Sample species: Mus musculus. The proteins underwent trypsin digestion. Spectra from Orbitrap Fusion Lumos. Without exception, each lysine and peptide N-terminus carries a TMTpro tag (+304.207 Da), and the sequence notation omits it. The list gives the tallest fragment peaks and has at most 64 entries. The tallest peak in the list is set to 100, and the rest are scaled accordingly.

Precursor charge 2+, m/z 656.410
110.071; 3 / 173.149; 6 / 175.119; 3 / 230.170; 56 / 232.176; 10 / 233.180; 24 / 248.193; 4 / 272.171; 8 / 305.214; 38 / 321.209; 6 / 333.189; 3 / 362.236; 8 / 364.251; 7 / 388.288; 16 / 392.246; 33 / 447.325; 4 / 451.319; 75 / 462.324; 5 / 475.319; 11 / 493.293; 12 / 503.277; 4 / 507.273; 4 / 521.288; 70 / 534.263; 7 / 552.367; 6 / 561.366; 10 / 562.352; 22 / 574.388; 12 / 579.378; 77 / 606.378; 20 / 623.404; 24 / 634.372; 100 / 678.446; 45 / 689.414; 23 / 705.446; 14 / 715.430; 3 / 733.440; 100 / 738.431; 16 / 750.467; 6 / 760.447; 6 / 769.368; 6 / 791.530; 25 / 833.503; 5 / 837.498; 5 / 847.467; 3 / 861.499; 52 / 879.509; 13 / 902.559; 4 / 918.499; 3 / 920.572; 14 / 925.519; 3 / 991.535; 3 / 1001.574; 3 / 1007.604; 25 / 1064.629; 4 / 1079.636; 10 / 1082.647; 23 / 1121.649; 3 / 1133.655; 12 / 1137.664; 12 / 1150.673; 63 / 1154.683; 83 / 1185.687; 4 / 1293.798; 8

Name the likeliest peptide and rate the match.
- GIVN(deam)ATK	firm

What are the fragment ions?
305.214 is tag ion; 362.236 is b1; 447.325 is a2; 451.319 is y1; 475.319 is b2; 552.367 is y2; 574.388 is b3; 606.378 is y3-NH3; 623.404 is y3; 689.414 is b4; 738.431 is y4; 760.447 is b5; 833.503 is a6; 837.498 is y5; 861.499 is b6

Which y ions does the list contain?
y1, y2, y3, y4 and y5.

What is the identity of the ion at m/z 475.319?
You are looking at b2 at m/z 475.319, which corresponds to the first 2 residues (GI), charge 1+.

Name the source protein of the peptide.
NADH dehydrogenase [ubiquinone] 1 alpha subcomplex subunit 9, mitochondrial (Ndufa9, Q9DC69), residues 248 to 254.

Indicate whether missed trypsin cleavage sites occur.
The peptide contains none.